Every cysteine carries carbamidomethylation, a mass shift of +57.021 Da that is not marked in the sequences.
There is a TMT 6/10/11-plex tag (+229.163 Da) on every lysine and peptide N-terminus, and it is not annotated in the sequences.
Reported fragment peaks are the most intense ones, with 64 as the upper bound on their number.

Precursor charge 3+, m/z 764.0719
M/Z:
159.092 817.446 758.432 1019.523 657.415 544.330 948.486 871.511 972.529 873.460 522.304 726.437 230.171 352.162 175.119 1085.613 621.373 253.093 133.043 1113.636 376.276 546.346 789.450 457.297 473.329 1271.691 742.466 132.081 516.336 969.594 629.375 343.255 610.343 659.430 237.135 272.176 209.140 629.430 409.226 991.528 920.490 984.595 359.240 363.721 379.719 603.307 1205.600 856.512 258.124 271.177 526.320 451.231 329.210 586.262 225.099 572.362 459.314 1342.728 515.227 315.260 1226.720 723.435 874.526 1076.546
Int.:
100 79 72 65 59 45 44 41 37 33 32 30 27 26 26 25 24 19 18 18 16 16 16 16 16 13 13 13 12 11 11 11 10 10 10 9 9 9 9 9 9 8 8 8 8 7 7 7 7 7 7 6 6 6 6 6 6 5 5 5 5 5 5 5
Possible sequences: {"LNSLCMAWLVDHVYAIR": 0.99}
Mods: only the fixed ones
Formula: C101[13C]4H165N26[15N]O26S2
Matched intensity: 75%
Bond coverage: 15 of 16
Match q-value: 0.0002
Precursor neutral mass: 2289.194 Da
Order not fixed by the main ion series: A15-I16
Fragment matches: 159.092 (Imm-W), 817.446 (b5+), 758.432 (y6+), 1019.523 (b7+), 657.415 (b4+), 544.330 (b3+), 948.486 (b6+), 972.529 (y8+), 873.460 (y7+), 522.304 (y4+), 230.171 (whole tag), 352.162 (VDH internal), 175.119 (y1+), 1085.613 (y9+), 621.373 (y5+), 253.093 (DH internal), 133.043 (Imm-C(cam)), 789.450 (a5+), 457.297 (b2+), 1271.691 (y10+), 516.336 (a3+), 343.255 (b1+), 237.135 (HV internal), 209.140 (HV-CO internal), 991.528 (a7+), 920.490 (a6+), 359.240 (y3+), 379.719 (y6++), 1205.600 (b8+), 258.124 (AW internal), 271.177 (y2-NH3+), 526.320 (b3-H2O+), 451.231 (VDHV internal), 225.099 (DH-CO internal), 1342.728 (y11+), 515.227 (DHVY internal), 315.260 (a1+)
Probably mixed in: TLQGLEIELQSQLSM[Oxidation]K/3 at m/z 764.77, with 376.276 (y1+), 572.362 (b3+), 610.343 (y3+), 742.466 (b5+), 871.511 (b6+), 984.595 (b7+), 1113.636 (b8+), 1226.720 (b9+)

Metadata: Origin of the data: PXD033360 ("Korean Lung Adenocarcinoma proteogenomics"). Derived from Homo sapiens. Protein digestion was performed with trypsin. Instrument and fragmentation method: Q Exactive, HCD.